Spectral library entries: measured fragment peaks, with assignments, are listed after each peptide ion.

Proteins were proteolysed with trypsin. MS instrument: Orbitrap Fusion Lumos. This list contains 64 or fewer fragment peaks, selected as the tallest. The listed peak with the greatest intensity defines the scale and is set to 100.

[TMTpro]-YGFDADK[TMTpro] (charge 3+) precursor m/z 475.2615
120.081=41 [immonium F]
159.076=10 [DA-28 internal]
187.071=9 [DA internal]
205.097=4 [GF internal]
226.164=2 [y1^2+]
226.808=2
226.822=19
230.170=9
243.409=2
263.102=9 [FD internal]
281.894=1
288.135=2
289.162=2
302.097=2 [DAD internal]
305.214=18 [tag ion]
320.124=4 [GFD internal]
348.257=2
362.236=6
374.234=1
375.247=2
376.251=25
388.208=1
388.286=8
440.282=13 [a1]
447.323=7
450.317=2
451.320=75 [y1]
461.306=4
468.277=38 [b1]
497.302=2 [a2]
524.295=4
525.299=100 [b2]
548.337=4 [y2-18]
556.342=2
565.344=3
566.347=65 [y2]
573.347=2
574.351=5
615.931=1
637.384=16 [y3]
644.373=16 [a3]
659.441=1
671.374=2
672.367=28 [b3]
687.433=2
745.418=2
752.411=5 [y4]
786.387=2
787.301=3
787.393=58 [b4]
891.982=2
1347.347=2
ID confidence: high

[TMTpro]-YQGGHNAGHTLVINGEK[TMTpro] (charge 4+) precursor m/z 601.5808
110.071=17 [immonium H]
172.071=3 [NG internal]
185.164=5 [LV-28 internal]
213.160=2 [LV internal]
215.139=1 [TL internal]
221.103=1
226.815=8
226.831=4
228.134=1 [IN internal]
230.170=7
278.124=2
281.679=4 [y2-18^2+]
298.671=2
301.113=2 [NGE internal]
305.214=8 [tag ion]
309.641=2
327.183=2
358.699=2
367.211=1 [y4-18^2+]
369.177=1
376.217=1 [y4^2+]
380.167=2 [QGGH internal]
388.287=6
400.206=34
409.538=49 [b9^3+]
427.885=38
428.545=38
433.888=28
437.216=100
443.220=76 [b10^3+]
451.320=58 [y1]
504.606=7
513.938=5 [b12^3+]
516.762=12 [b7^2+]
545.273=52 [b8^2+]
580.362=14 [y2]
591.293=5
599.805=34
613.802=44 [b9^2+]
637.383=42 [y3]
642.314=26
655.321=57 [b10-18^2+]
664.326=39 [b10^2+]
710.380=13 [b4]
711.862=16 [b11-18^2+]
720.868=19 [b11^2+]
734.400=13 [y4-17]
751.427=44 [y4]
770.402=13 [b12^2+]
819.443=1
826.944=2 [b13^2+]
846.491=1
847.497=8
848.485=2
864.510=12 [y5]
875.480=5
946.553=3 [y6-17]
961.480=5 [b6]
963.580=3 [y6]
1032.516=4 [b7]
1046.587=1
1072.502=2 [b8-17]
1089.538=8 [b8]
1286.616=1
ID confidence: high

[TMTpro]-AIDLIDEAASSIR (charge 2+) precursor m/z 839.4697
175.119=11 [y1]
226.822=14
230.170=8
245.076=3 [DE internal]
271.176=2 [y2-17]
288.202=2 [y2]
305.214=4 [tag ion]
316.113=1 [DEA internal]
342.201=2 [IDL internal]
348.257=6 [a1]
358.207=2 [y3-17]
375.235=3 [y3]
376.221=2
376.251=28 [b1]
415.768=8
445.239=3 [y4-17]
461.340=3 [a2]
462.265=4 [y4]
473.281=3
489.335=11 [b2]
533.304=2 [y5]
537.803=6
573.322=4
587.315=2 [y6-17]
604.358=36 [b3]
605.351=1
638.359=1
715.371=3 [y7-18]
717.446=16 [b4]
733.383=60 [y7]
818.458=3
824.466=1
830.463=8 [p-18^2+]
830.532=8 [b5]
831.381=2 [y8-17]
848.408=10 [y8]
945.557=19 [b6]
961.491=8 [y9]
1056.569=2
1074.580=56
1145.636=6 [b8]
1171.593=1 [y11-18]
1172.579=2 [y11-17]
1189.604=17 [y11]
1216.680=5 [b9]
1285.686=2 [b10-18]
1302.690=19 [y12]
1354.721=1
1372.728=2 [b11-18]
1373.728=6
1430.745=3
1445.765=2
1448.766=11
1485.797=1 [b12-18]
1492.791=1
1499.774=2
1503.794=8
1504.791=11
1505.796=13
1516.798=18
1520.810=47
1521.812=72
1522.813=100
1550.807=6
ID confidence: high

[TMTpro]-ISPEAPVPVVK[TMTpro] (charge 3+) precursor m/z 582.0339
110.071=4
169.133=44 [PV-28 internal]
197.128=28 [PV internal]
226.812=6
226.828=17
227.102=5 [PE internal]
230.170=8
247.128=2
287.698=3
292.691=3
296.196=5 [VPV internal]
298.139=5 [PEA internal]
301.696=5
305.214=9 [tag ion]
352.219=2
366.216=13
373.758=29 [y4^2+]
388.288=3
390.303=6 [a1]
391.741=4
401.734=7
418.298=31 [b1]
436.264=5
450.261=11
450.316=3
451.320=61 [y1]
487.320=11 [b2-18]
505.330=46 [b2]
517.362=3
549.387=5
550.388=99 [y2]
561.280=4
564.402=4
590.385=6
602.382=1 [b3]
646.408=3
648.458=1
649.456=24 [y3]
676.306=6
677.490=1
703.428=11 [a4]
731.425=62 [b4]
745.507=5
746.509=81 [y4]
774.467=12 [a5]
784.452=4 [b5-18]
789.387=3
793.399=5
801.460=6
802.462=100 [b5]
817.474=9
818.488=8
845.577=2 [y5]
899.516=6 [b6]
916.541=4
926.450=1
942.633=2 [y6]
970.592=8 [a7]
998.582=19 [b7]
1041.484=2
1154.563=2
1495.364=1
1534.796=1
1627.954=1
ID confidence: high

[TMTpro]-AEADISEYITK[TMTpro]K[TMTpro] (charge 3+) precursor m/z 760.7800
226.822=76
230.170=58
305.214=25 [tag ion]
348.256=9 [a1]
376.251=28 [b1]
388.286=15
437.235=12
451.319=48 [y1]
492.837=24 [y3^2+]
505.293=24 [b2]
534.358=6 [TK[TMTpro] internal]
548.373=6
549.378=10 [y4^2+]
551.829=8
552.329=14
576.332=17 [b3]
630.910=22 [y5^2+]
691.357=80 [b4]
695.431=11 [y6^2+]
738.949=18 [y7^2+]
754.771=19 [p-18^3+]
795.488=21 [y8^2+]
804.441=32 [b5]
827.545=7
828.544=11
829.548=12
873.470=7 [b6-18]
883.624=10 [y2]
888.521=14 [y10^2+]
891.474=13 [b6]
915.508=13 [b11^2+]
940.629=5
941.634=6
953.046=12 [y11^2+]
984.670=38 [y3]
988.563=15
1020.512=39 [b7]
1026.083=20
1054.598=18
1060.105=34
1062.100=100
1105.692=6
1106.694=9
1155.582=6 [a8]
1183.578=31 [b8]
1260.810=12 [y5]
1296.660=22 [b9]
1297.686=6
1319.766=6
1322.779=6
1363.745=5
1379.703=5 [b10-18]
1397.712=8 [b10]
1432.837=8
1433.859=6
1434.860=7
1476.882=17 [y7]
1894.029=6
1896.045=9
1952.059=9
1958.046=10
1966.075=37
1970.087=46
1972.082=37
ID confidence: high

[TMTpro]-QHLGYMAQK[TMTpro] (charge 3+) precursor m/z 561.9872
110.071=26 [immonium H]
226.822=29
230.170=17
232.140=21
263.158=3
263.674=2
271.672=26
285.168=3
285.669=61 [b2^2+]
305.214=14 [tag ion]
323.225=4
328.214=12
337.188=3
342.211=22 [b3^2+]
347.167=4
370.722=100 [b4^2+]
388.287=9
392.246=5
405.280=6 [a1]
408.769=6
432.273=5
433.273=69 [b1]
438.256=67
451.320=49 [y1]
452.254=37 [b5^2+]
463.284=5
517.773=10 [b6^2+]
542.337=12 [a2]
548.370=21
553.347=18
570.332=63 [b2]
576.364=12
579.379=28 [y2]
650.415=35 [y3]
660.401=4
661.457=3
683.415=8 [b3]
732.491=4
740.435=9 [b4]
743.435=3
745.425=3
761.447=6
764.416=5
781.456=14 [y4]
875.502=5 [a5]
894.568=6
903.497=6 [b5]
948.583=5
949.568=5
965.598=6
966.606=16
968.609=19
969.612=23
1001.543=8 [y6]
ID confidence: high